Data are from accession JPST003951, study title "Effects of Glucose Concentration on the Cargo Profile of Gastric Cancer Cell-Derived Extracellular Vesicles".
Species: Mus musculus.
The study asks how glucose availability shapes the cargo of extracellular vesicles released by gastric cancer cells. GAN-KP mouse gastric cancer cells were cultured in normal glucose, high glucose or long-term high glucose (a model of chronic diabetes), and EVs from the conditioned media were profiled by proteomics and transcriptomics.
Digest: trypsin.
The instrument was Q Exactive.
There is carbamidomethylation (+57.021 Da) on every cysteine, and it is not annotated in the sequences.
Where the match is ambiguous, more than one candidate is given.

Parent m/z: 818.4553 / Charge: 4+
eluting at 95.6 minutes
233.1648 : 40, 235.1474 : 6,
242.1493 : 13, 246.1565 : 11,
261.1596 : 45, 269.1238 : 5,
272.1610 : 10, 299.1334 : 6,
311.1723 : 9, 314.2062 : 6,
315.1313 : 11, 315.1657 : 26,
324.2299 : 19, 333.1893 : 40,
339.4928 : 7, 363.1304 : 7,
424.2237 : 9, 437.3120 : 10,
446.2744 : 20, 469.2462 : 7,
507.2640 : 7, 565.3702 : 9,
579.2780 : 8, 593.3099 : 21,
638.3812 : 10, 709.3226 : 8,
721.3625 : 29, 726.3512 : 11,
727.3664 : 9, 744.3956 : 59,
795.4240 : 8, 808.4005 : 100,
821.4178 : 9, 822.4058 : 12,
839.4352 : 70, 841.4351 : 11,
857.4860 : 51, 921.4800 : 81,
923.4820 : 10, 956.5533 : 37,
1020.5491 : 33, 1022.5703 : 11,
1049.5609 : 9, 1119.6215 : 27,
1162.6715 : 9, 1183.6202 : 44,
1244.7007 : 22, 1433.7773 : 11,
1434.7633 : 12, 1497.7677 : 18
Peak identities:
m/z 246.1565: y(2) +AR
m/z 333.1893: y(3) +S
m/z 446.2744: y(4) +L
m/z 593.3099: y(5) +M[+15.9949]
m/z 721.3625: y(6) +Q
m/z 808.4005: y(7) +S
m/z 921.4800: y(8) +I
m/z 1020.5491: y(9) +V
m/z 1183.6202: y(10) +Y
m/z 1497.7677: y(13) +SNL
m/z 261.1596: b(2) +LF
m/z 424.2237: b(3) +Y
m/z 726.3512: b(6) +TSN
m/z 839.4352: b(7) +I
m/z 1049.5609: b(9) +PI
m/z 1162.6715: b(10) +I
m/z 857.4860: y(8)-CH4SO
m/z 956.5533: y(9)-CH4SO
m/z 1119.6215: y(10)-CH4SO
m/z 1433.7773: y(13)-CH4SO
m/z 507.2640: b(4)-H2O
m/z 709.3226: b(6)-NH3
m/z 821.4178: b(7)-H2O
m/z 822.4058: b(7)-NH3
m/z 233.1648: a(2)
m/z 242.1493: internal LQ
m/z 272.1610: internal SAL
m/z 315.1657: internal SNI
m/z 324.2299: internal IPI
m/z 437.3120: internal IPII
m/z 565.3702: internal PIILQ
Sequence: LFYTSNIPIILQSALVSNLYVISQM[+15.9949]LSAR
Probability: 99%
Modified residues: oxidation on M25
Formula: C150H244N36O43S
Calculated mass: 3269.7734 Da
Precursor error: +5.7 ppm
Share of listed intensity explained: 79%
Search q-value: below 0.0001
Organism: Mus musculus